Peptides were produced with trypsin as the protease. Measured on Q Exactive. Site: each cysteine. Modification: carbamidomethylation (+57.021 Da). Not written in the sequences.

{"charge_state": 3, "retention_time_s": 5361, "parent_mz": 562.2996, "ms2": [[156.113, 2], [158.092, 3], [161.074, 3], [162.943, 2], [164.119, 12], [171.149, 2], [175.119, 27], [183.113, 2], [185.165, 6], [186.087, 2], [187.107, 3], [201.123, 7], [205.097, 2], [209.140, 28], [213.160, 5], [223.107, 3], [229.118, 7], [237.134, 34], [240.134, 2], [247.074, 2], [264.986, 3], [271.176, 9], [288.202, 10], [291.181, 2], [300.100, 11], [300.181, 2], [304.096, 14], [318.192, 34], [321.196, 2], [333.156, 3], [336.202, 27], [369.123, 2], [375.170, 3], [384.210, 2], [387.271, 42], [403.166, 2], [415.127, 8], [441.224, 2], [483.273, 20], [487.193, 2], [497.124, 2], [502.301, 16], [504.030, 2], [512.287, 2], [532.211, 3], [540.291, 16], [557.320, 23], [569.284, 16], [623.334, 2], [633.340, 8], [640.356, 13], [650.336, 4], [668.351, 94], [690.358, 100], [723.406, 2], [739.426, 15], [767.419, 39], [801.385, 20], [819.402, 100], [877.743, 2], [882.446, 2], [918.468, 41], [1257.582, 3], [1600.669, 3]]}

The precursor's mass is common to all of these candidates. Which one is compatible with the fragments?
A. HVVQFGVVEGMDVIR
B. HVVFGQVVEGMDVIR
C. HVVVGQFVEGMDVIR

B, peptide HVVFGQVVEGMDVIR. b and y ions matched to peaks: 13 for A, 15 for B and 12 for C.

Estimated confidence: firm
Ion assignments: 158.092: y1-NH3 | 175.119: y1 | 185.165: internal VI-CO | 186.087: internal GQ | 201.123: internal VE-CO | 205.097: internal FG | 209.140: a2 | 213.160: internal VI | 229.118: internal VE | 237.134: b2 | 247.074: internal MD | 271.176: y2-NH3 | 288.202: y2 | 304.096: internal GMD | 318.192: b3-H2O | 333.156: internal FGQ | 336.202: b3 | 384.210: b7^2 | 387.271: y3 | 403.166: internal GMDV | 483.273: b4 | 502.301: y4 | 540.291: b5 | 633.340: y5 | 640.356: a6 | 650.336: b6-H2O | 668.351: b6 | 690.358: y6 | 739.426: a7 | 767.419: b7 | 801.385: y7-H2O | 819.402: y7 | 918.468: y8